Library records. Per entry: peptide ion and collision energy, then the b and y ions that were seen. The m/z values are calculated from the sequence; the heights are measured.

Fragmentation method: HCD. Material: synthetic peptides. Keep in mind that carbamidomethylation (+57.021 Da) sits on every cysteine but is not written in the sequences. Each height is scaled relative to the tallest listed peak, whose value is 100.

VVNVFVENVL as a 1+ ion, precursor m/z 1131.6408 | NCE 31
199.144 10 b2
313.187 100 b3
412.255 61 b4
559.324 49 b5
658.392 17 b6
787.435 10 b7
901.478 13 b8
1000.546 15 b9

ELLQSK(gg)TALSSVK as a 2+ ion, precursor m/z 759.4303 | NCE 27
147.113 13 y1
243.134 46 b2
246.181 7 y2
333.213 15 y3
356.218 14 b3
420.245 30 y4
484.277 6 b4
517.796 4 y9²⁺
533.329 15 y5
571.309 6 b5
581.825 23 y10²⁺
604.366 19 y6
638.367 66 y11²⁺
694.909 8 y12²⁺
705.414 43 y7
813.446 4 b6
914.494 3 b7
947.552 28 y8
985.531 3 b8
1034.584 100 y9
1098.615 7 b9
1162.643 49 y10
1185.647 2 b10
1272.679 1 b11
1275.727 18 y11

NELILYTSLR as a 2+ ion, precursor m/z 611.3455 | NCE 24
175.119 2 y1
244.093 57 b2
288.203 2 y2
357.177 81 b3
375.235 6 y3
470.261 29 b4
476.283 20 y4
489.803 1 y8²⁺
583.345 8 b5
639.346 48 y5
746.408 4 b6
752.430 100 y6
865.514 73 y7
978.598 48 y8

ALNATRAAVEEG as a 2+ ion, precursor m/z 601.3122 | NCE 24
185.128 40 b2
205.082 44 y2
299.171 23 b3
334.124 44 y3
349.701 1 b7²⁺
370.208 12 b4
385.219 12 b8²⁺
433.193 18 y4
434.754 16 b9²⁺
471.256 3 b5
499.275 44 b10²⁺
504.230 3 y5
509.252 8 y10²⁺
563.796 61 b11²⁺
565.794 3 y11²⁺
575.267 4 y6
627.357 11 b6
698.394 12 b7
731.368 8 y7
769.432 55 b8
832.416 23 y8
868.500 100 b9
903.453 17 y9
997.543 85 b10
1017.496 48 y10

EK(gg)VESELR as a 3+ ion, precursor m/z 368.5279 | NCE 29
175.119 37 y1
252.642 2 y4²⁺
288.203 81 y2
372.188 15 b2
417.246 28 y3
471.256 12 b3
504.278 100 y4
633.320 47 y5
732.389 16 y6

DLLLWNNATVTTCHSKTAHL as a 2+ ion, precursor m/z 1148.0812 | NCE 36
229.118 82 b2
269.161 32 y2
340.198 7 y3
342.202 100 b3
441.246 5 y4
455.286 18 b4
569.341 7 y5
641.366 9 b5
656.373 12 y6
793.432 9 y7
920.942 4 y16²⁺
953.462 9 y8
1054.510 10 y9
1090.568 3 y19²⁺
1155.557 22 y10
1254.626 5 y11
1355.674 10 y12
1426.711 4 y13

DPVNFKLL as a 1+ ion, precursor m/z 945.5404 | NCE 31
213.087 17 b2
312.155 49 b3
373.281 32 y3
426.198 100 b4
520.349 23 y4
573.267 89 b5
634.392 20 y5
701.362 31 b6
814.446 82 b7
830.513 52 y7

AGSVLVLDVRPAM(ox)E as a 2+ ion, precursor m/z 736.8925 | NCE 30
129.066 2 b2
216.098 19 b3
295.096 7 y2
315.166 34 b4
366.133 2 y3
428.250 43 b5
463.186 24 y4
527.319 18 b6
619.287 24 y5
640.403 3 b7
718.355 67 y6
755.430 3 b8
833.382 58 y7
946.466 100 y8
1010.599 16 b10
1045.535 70 y9
1158.619 39 y10
1178.689 1 b12